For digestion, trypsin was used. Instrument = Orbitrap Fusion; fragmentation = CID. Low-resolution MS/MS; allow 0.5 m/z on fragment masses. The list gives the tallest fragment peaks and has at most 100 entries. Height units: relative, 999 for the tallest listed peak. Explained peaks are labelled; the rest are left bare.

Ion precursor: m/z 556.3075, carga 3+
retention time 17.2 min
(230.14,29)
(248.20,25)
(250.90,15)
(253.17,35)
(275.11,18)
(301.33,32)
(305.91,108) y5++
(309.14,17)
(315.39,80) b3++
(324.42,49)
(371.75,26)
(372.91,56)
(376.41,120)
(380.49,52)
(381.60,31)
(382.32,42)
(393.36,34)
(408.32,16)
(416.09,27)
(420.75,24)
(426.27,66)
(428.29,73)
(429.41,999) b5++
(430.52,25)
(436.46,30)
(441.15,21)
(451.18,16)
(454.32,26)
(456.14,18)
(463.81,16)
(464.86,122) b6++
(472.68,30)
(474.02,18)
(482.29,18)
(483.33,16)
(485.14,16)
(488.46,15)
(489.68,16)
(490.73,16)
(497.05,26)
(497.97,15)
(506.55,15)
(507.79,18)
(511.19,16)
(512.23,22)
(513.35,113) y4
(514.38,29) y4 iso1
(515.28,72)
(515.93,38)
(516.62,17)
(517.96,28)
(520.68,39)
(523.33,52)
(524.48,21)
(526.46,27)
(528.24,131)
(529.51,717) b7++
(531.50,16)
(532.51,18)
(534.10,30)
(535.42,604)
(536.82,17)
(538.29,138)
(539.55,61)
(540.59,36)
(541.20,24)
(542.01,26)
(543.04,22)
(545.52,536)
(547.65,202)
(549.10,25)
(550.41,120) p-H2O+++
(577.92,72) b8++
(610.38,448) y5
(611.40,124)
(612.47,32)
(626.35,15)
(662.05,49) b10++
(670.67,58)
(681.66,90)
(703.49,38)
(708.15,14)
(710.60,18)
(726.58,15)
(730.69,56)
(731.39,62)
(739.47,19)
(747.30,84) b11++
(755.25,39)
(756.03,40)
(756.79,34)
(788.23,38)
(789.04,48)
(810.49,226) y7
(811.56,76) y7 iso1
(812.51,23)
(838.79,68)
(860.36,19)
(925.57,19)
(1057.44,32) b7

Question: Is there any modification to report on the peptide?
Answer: Modified: yes (a TMT 6/10/11-plex tag on the N-terminus and acetylation on K11).

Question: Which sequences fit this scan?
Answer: (tmt)-RNEIDAEPPAK(ac)R
Posterior probability: 99%